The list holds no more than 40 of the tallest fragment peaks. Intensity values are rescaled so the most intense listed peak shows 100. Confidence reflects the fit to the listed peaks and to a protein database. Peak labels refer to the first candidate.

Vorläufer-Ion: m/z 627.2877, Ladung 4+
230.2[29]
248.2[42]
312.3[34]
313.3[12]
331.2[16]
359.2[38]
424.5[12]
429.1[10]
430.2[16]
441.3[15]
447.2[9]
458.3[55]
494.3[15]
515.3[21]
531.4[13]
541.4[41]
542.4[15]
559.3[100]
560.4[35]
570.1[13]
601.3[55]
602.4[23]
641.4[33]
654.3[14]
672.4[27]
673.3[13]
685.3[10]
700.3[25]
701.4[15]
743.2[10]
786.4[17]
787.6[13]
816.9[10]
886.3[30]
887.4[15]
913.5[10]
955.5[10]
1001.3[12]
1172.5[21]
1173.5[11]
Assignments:
m/z 312.3: y2
m/z 331.2: a1
m/z 359.2: b1
m/z 441.3: y3
m/z 458.3: b2
m/z 531.4: a3
m/z 541.4: b3-H2O
m/z 542.4: b3-H2O iso1
m/z 559.3: b3
m/z 560.4: b3 iso1
m/z 601.3: y4
m/z 602.4: y4 iso1
m/z 672.4: b4
m/z 673.3: b4 iso1
m/z 700.3: y5
m/z 701.4: y5 iso1
m/z 786.4: b5
m/z 886.3: y6
m/z 887.4: y6 iso1
m/z 955.5: b7-NH3
m/z 1001.3: y7
m/z 1172.5: y9
m/z 1173.5: y9 iso1
Possible identities: {"[TMT6plex]-EVTINADTTC[Carbamidomethyl]GNDWVC[Carbamidomethyl]EHR": "99%"}
Modifications: a TMT 6/10/11-plex tag on the N-terminus, carbamidomethylation on C10 and carbamidomethylation on C16
Mass error: +0.1 ppm
Bonds covered: 12 of 18
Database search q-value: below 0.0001
Measured neutral mass: 2505.122 Da
Order not shown by the fragments: A6-C10, G11-N12, H18-R19

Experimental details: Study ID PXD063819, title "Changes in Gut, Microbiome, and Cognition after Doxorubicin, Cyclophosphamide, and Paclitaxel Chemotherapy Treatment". Organism: Mus musculus. For digestion, trypsin was used. Spectrometer: Orbitrap Eclipse. MS2 resolution: low (0.5 m/z tolerance).